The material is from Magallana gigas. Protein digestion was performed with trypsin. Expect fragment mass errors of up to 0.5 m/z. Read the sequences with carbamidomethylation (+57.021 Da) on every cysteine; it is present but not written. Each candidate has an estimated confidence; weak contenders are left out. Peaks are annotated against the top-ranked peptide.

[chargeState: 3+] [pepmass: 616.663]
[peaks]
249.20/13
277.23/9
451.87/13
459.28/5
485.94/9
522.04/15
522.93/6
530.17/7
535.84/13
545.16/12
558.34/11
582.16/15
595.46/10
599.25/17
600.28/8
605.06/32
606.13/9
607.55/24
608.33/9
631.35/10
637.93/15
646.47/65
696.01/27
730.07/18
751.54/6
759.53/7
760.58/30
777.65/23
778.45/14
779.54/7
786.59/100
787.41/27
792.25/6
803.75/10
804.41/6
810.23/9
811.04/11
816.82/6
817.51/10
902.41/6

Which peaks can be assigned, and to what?
530.17 = y5 | 631.35 = y6 +T | 730.07 = y13^2 | 786.59 = y14^2 +L | 277.23 = b2 +YI | 605.06 = b5 +LSQ | 535.84 = b9^2 | 759.53 = b13^2 | 777.65 = y14-H2O^2 | 459.28 = b4-H2O | 249.20 = a2 | 606.13 = b5 13C

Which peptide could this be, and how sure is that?
1) YILSQTHNIFTQAGVR	0.99

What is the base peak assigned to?
At m/z 786.59: y14^2, corresponding to the last 14 residues (LSQTHNIFTQAGVR), charge 2+.

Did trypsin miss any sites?
There are none.

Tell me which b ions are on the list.
b2, b5, b9 and b13.